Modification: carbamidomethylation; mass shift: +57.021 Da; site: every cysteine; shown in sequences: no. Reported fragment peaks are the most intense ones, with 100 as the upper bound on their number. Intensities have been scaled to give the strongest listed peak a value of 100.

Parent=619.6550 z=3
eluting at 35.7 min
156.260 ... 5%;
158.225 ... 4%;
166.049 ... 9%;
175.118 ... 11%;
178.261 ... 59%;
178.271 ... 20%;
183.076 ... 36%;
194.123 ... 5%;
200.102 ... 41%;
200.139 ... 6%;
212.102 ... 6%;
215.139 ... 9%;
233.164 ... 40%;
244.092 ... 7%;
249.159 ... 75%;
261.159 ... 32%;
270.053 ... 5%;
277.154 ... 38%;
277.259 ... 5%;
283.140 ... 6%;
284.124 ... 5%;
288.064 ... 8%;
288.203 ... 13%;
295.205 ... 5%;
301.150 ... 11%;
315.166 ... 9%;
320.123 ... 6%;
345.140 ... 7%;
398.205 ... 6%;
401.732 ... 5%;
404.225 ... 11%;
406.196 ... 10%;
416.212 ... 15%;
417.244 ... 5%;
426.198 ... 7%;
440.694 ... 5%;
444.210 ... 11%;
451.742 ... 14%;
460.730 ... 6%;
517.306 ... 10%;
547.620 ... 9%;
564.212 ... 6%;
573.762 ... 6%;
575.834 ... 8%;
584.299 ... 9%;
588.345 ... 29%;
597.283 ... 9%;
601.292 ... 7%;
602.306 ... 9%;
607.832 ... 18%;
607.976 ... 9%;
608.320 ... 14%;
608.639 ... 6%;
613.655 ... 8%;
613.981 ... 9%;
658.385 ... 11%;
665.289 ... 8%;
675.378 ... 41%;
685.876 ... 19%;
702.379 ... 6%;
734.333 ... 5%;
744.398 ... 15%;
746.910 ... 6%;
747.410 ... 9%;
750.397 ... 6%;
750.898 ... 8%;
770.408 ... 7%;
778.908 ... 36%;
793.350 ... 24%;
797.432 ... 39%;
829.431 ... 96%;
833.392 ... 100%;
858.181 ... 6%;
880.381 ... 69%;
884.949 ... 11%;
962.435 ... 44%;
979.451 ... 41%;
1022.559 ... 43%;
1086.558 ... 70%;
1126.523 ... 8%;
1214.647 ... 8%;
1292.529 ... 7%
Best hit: AQTGEGVKPSPM[+15.9949]QLELR
Match confidence: almost certain
Runners-up: -
Molecular formula: C78H133N23O27S | Calculated monoisotopic mass: 1855.9462 Da | Precursor mass error: -1.6 ppm | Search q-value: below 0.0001 | Order not shown by the fragments: A1-Q2, G6-V7, P9-S10, P11-M12, Q13-L14
Peak labels: {"175.12": "y1", "183.08": "b2-17", "200.10": "b2", "244.09": "GEG internal", "283.14": "b3-18", "284.12": "b3-17", "288.20": "y2", "301.15": "b3", "345.14": "TGEG internal", "417.24": "y3", "451.74": "y7^2", "575.83": "y10-64^2", "607.83": "y10^2", "613.66": "precursor-18^3", "613.98": "precursor-17^3", "658.39": "y5", "685.88": "y12^2", "746.91": "y14-64^2", "747.41": "y14-64^2 isotope", "750.40": "y13^2", "750.90": "y13^2 isotope", "778.91": "y14^2", "797.43": "y15-64^2", "829.43": "y15^2", "884.95": "y16-17^2", "1022.56": "y9-64", "1086.56": "y9", "1214.65": "y10"}

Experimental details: The sample: organism: Papio (baboon). Digest: trypsin. Run on Orbitrap Fusion Lumos, fragmented with HCD.